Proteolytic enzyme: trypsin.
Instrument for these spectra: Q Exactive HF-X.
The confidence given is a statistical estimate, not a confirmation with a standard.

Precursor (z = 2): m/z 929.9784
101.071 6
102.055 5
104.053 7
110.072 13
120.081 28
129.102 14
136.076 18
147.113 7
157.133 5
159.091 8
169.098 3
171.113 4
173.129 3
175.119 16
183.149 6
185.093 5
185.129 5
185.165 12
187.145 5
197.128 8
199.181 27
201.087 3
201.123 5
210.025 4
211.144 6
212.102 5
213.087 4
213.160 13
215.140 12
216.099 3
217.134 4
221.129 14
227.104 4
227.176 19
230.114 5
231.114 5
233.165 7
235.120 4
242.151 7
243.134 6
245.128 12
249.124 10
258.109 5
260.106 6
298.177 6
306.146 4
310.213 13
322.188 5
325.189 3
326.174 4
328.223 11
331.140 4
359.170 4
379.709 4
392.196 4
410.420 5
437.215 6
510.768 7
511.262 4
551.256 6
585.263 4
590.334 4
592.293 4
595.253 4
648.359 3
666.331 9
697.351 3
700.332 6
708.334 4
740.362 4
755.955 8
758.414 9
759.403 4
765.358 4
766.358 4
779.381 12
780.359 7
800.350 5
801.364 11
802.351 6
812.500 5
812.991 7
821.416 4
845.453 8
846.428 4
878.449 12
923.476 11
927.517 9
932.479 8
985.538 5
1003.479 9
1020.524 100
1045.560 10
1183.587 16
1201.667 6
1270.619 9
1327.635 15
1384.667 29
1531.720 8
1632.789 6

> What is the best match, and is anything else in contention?
LITFGGSYPGSLSAWFR [near certain]

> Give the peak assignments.
mz,ion
175.119,y_1
322.188,y_2
666.331,y_5
923.476,y_8
1020.524,y_9
510.768,y_9++
1183.587,y_10
592.293,y_10++
1270.619,y_11
1327.635,y_12
1384.667,y_13
1531.720,y_14
766.358,y_14++
1632.789,y_15
227.176,b_2
328.223,b_3
310.213,b_3-H2O
821.416,b_8-H2O
199.181,a_2
173.129,internal-SL-CO
187.145,internal-IT-CO
197.128,internal-IT-H2O
201.123,internal-SL
215.140,internal-IT
221.129,internal-TF-CO
231.114,internal-TF-H2O
249.124,internal-TF
306.146,internal-TFG
120.081,imm F
136.076,imm Y
159.091,imm W